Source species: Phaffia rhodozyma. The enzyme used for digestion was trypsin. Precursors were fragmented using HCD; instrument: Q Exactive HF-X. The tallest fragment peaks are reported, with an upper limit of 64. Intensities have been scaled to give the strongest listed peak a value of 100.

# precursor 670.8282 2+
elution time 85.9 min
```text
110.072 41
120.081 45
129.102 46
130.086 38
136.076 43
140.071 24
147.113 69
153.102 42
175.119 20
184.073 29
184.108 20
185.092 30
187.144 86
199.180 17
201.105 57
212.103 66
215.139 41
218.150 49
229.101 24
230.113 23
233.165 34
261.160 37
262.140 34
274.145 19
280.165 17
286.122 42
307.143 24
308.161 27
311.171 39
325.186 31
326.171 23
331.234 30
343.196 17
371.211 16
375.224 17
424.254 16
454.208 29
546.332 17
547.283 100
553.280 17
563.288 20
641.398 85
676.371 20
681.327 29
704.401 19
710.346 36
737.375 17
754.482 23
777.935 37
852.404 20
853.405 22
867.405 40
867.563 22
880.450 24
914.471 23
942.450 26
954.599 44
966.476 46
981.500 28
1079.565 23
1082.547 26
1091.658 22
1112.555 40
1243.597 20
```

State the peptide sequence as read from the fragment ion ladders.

The neutral mass of the precursor (m/z 670.8282, 2+) is 1339.642 Da.

y series, C-terminal end first, starting from the mass of water plus a proton (19.018):
y1 147.113: +128.095 = K
y2 307.143: +160.030 = C(+57.02)
y3 454.208: +147.065 = F
y4 553.280: +99.072 = V
y(n) 942.450: +389.170 = a gap, left open
y(n) 1112.555: +170.105 = a mass that would fit A + V, or G + L/I
y(n) 1243.597: +131.042 = M
What remains between the final y ion and the whole peptide (MH+)? 97.05 = P

b series, N-terminal end first, starting from the mass of a proton (1.007):
b2 229.101: +228.094 = a mass that would fit D + L/I, or E + V, or M + P, or N + N
b3 286.122: +57.021 = G

Given the precursor mass, the b ion at 286.122 and the y ion at 942.450 break bonds that are 113.08 apart: L/I

What the steps support is PMGL(389.170 Da)VFC[Carbamidomethyl]K; they leave the rest open. L stands for leucine or isoleucine, which have the same mass.

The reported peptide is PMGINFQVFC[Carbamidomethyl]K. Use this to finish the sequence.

389.170 = NFQ (calculated 389.170)
Its calculated mass is 1339.642 Da, and the precursor gives 1339.642.

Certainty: 99%
Peak assignments: 147.113 (y1+), 307.143 (y2+), 454.208 (y3+), 553.280 (y4+), 942.450 (y7+), 1112.555 (y9+), 1243.597 (y10+), 229.101 (b2+), 286.122 (b3+), 129.102 (y1-H2O+), 130.086 (y1-NH3+), 201.105 (a2+), 120.081 (imm(F))